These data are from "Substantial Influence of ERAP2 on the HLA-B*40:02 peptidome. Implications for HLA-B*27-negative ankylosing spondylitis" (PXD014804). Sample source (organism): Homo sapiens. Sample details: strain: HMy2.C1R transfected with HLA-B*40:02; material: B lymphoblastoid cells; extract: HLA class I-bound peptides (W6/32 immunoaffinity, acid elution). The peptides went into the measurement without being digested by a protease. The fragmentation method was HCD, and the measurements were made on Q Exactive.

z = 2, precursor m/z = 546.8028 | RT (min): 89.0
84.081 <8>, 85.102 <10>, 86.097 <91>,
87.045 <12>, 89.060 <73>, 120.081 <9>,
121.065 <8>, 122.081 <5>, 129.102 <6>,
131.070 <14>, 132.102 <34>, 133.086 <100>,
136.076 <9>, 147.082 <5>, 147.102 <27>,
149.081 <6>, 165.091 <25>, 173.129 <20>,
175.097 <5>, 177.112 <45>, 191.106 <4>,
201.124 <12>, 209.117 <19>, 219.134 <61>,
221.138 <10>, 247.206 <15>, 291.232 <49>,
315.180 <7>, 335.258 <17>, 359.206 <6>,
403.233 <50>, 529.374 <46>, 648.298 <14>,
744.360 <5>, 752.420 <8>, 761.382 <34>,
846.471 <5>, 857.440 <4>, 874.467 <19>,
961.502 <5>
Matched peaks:
y1 +I: 132.102
y2 +S: 219.134
b5: 648.298
b6 +L: 761.382
b7 +I: 874.467
b8 +S: 961.502
y2-18: 201.124
b6-17: 744.360
b7-17: 857.440
a7: 846.471
imm(K-17): 84.081
imm(L/I): 86.097
imm(F): 120.081
Interpretation: KDFEQLISI
Posterior probability: 85%
Other candidates: M[Oxidation]ITSAAGIISL, 10%
Modified residues: none
Theoretical neutral mass: 1091.5863 Da
Bond coverage: 4 of 8
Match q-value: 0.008
Precursor neutral mass: 1091.591 Da
Order not shown by the fragments: K1-Q5